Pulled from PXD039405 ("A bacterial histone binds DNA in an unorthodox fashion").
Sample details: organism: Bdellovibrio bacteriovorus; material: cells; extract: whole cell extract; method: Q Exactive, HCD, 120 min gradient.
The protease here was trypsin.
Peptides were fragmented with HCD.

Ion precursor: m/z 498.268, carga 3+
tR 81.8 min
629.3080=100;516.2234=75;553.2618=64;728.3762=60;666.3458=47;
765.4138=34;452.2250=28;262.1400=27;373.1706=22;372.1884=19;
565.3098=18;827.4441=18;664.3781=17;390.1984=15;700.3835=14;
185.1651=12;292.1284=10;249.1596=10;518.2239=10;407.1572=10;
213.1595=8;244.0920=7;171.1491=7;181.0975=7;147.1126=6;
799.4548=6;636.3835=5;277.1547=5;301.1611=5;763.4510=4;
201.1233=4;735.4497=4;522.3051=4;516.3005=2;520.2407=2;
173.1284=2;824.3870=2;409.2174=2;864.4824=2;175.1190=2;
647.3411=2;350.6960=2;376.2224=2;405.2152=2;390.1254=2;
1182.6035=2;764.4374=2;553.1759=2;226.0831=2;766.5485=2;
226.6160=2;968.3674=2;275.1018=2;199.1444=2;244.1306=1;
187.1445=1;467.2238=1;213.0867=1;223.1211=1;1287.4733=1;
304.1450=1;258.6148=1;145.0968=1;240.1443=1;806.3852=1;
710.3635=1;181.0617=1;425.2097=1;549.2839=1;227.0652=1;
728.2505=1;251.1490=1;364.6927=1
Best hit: M(ox)RPDLVVLYQDK, probability 0.99
PTMs: oxidation on M1
Calculated monoisotopic mass: 1491.7756 Da
From protein: Restriction endonuclease type I HsdR N-terminal domain-containing protein (Bd2673, Q6MJU5)
Organism: Bdellovibrio bacteriovorus
Precursor neutral mass: 1491.782 Da
Fragment annotation:
y1: 147.1126
int. VV-CO: 171.1491
int. LV-CO: 185.1651
int. VV: 199.1444
int. PD: 213.0867
int. LV: 213.1595
b2-CH4SO: 240.1443
int. QD: 244.0920
y2-H2O: 244.1306
int. LY-CO: 249.1596
b4++: 258.6148
y2: 262.1400
int. LY: 277.1547
int. YQ: 292.1284
b2: 304.1450
b6++: 364.6927
y3-H2O: 372.1884
y3-NH3: 373.1706
int. VLY: 376.2224
y3: 390.1984
int. LYQ: 405.2152
int. YQD: 407.1572
b4-CH4SO: 452.2250
b4: 516.2234
int. LYQD: 520.2407
y4: 553.2618
b5-CH4SO: 565.3098
b5: 629.3080
y11-H2O++: 664.3781
y5: 666.3458
a6: 700.3835
b6-H2O: 710.3635
b6: 728.3762
b7-CH4SO: 763.4510
y6: 765.4138
a7: 799.4548
b7: 827.4441
y7: 864.4824